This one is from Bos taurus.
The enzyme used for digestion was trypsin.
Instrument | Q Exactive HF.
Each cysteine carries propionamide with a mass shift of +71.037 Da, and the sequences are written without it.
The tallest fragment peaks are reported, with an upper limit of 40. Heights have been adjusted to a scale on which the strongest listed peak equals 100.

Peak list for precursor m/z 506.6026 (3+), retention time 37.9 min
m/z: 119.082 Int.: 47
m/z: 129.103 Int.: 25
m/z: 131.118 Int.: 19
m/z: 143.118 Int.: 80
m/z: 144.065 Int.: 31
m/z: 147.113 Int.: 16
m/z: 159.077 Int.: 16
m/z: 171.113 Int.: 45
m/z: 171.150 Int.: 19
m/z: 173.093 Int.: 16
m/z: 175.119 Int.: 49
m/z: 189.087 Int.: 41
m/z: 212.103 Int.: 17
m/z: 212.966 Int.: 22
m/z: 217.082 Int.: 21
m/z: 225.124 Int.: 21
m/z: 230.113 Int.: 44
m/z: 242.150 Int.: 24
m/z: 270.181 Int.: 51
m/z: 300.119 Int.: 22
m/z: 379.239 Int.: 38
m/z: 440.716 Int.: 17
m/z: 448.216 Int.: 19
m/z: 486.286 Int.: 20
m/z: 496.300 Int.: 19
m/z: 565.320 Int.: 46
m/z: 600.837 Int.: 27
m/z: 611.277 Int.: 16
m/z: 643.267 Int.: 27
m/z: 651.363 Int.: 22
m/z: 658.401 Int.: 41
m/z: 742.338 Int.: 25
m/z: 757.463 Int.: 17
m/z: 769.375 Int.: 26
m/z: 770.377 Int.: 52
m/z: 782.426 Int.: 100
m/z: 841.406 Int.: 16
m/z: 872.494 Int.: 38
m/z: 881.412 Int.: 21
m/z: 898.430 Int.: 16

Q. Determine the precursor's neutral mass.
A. With 1.00728 as the proton mass, (m/z − 1.00728) × 3 = 1516.786 Da.

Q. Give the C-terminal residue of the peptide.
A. Lysine (K).

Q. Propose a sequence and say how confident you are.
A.
1. DTTASAVDVGLRQGK (99%)

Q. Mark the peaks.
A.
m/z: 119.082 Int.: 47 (unassigned)
m/z: 129.103 Int.: 25 (y1-18)
m/z: 131.118 Int.: 19 (unassigned)
m/z: 143.118 Int.: 80 (unassigned)
m/z: 144.065 Int.: 31 (unassigned)
m/z: 147.113 Int.: 16 (y1)
m/z: 159.077 Int.: 16 (unassigned)
m/z: 171.113 Int.: 45 (unassigned)
m/z: 171.150 Int.: 19 (unassigned)
m/z: 173.093 Int.: 16 (unassigned)
m/z: 175.119 Int.: 49 (unassigned)
m/z: 189.087 Int.: 41 (a2)
m/z: 212.103 Int.: 17 (int(ASA-18))
m/z: 212.966 Int.: 22 (unassigned)
m/z: 217.082 Int.: 21 (b2)
m/z: 225.124 Int.: 21 (unassigned)
m/z: 230.113 Int.: 44 (int(ASA))
m/z: 242.150 Int.: 24 (unassigned)
m/z: 270.181 Int.: 51 (int(VGL))
m/z: 300.119 Int.: 22 (b3-18)
m/z: 379.239 Int.: 38 (y7^2)
m/z: 440.716 Int.: 17 (unassigned)
m/z: 448.216 Int.: 19 (unassigned)
m/z: 486.286 Int.: 20 (y9^2)
m/z: 496.300 Int.: 19 (unassigned)
m/z: 565.320 Int.: 46 (y11^2)
m/z: 600.837 Int.: 27 (y12^2)
m/z: 611.277 Int.: 16 (unassigned)
m/z: 643.267 Int.: 27 (unassigned)
m/z: 651.363 Int.: 22 (y13^2)
m/z: 658.401 Int.: 41 (y6)
m/z: 742.338 Int.: 25 (unassigned)
m/z: 757.463 Int.: 17 (y7)
m/z: 769.375 Int.: 26 (unassigned)
m/z: 770.377 Int.: 52 (unassigned)
m/z: 782.426 Int.: 100 (unassigned)
m/z: 841.406 Int.: 16 (unassigned)
m/z: 872.494 Int.: 38 (y8)
m/z: 881.412 Int.: 21 (unassigned)
m/z: 898.430 Int.: 16 (unassigned)

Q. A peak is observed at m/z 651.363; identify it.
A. That peak, m/z 651.363, is y13^2: the last 13 residues (TASAVDVGLRQGK), charge 2+.